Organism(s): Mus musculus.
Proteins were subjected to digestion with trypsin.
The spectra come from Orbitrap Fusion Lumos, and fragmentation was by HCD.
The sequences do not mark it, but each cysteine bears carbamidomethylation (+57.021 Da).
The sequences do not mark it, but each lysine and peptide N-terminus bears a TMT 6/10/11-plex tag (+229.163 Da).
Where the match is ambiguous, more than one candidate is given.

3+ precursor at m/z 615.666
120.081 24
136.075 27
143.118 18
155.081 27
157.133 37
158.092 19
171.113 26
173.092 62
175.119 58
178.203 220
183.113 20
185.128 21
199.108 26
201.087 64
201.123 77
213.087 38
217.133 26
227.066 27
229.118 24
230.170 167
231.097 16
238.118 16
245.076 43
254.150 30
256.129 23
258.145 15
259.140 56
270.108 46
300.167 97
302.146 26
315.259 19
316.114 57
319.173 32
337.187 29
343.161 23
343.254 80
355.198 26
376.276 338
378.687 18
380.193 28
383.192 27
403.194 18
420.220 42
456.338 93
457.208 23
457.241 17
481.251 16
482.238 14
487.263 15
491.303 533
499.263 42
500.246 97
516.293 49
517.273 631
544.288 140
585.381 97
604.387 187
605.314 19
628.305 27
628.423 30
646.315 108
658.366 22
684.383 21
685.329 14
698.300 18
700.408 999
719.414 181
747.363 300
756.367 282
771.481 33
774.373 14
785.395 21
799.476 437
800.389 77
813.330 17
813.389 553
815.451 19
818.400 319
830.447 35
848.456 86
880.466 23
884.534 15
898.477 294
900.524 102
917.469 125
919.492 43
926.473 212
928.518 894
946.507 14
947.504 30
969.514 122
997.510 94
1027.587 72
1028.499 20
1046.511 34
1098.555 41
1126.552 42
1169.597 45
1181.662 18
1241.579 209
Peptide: LLEDVEVATEPTGSR - 0.99
PTMs: only the fixed ones
Intensity explained: 54%
Bond coverage: 13 of 14
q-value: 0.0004
Precursor neutral mass: 1843.976 Da
Residues the ladder does not order: G13-S14
Peak identities:
ion	m/z
internal-VA-CO	143.12
internal-AT-H2O	155.08
y1-NH3	158.09
internal-VA	171.11
internal-AT	173.09
y1	175.12
internal-PT	199.11
internal-VE-CO	201.12
internal-TE-H2O	213.09
internal-ED-H2O	227.07
internal-VE	229.12
whole tag	230.17
internal-TE	231.10
internal-PTG-H2O	238.12
internal-ED	245.08
internal-PTG	256.13
y5++	259.14
y3-NH3	302.15
a1	315.26
y3	319.17
internal-PTGS	343.16
b1	343.25
y4-NH3	403.19
y4	420.22
b2	456.34
y5-H2O	499.26
y5-NH3	500.25
y5	517.27
b3	585.38
y6-H2O	628.31
y6	646.32
b4	700.41
y7	747.36
a5	771.48
b5	799.48
y8-H2O	800.39
y8	818.40
a6	900.52
y9	917.47
b6	928.52
b7	1027.59
y10-H2O	1028.50
y10	1046.51
b9-H2O	1181.66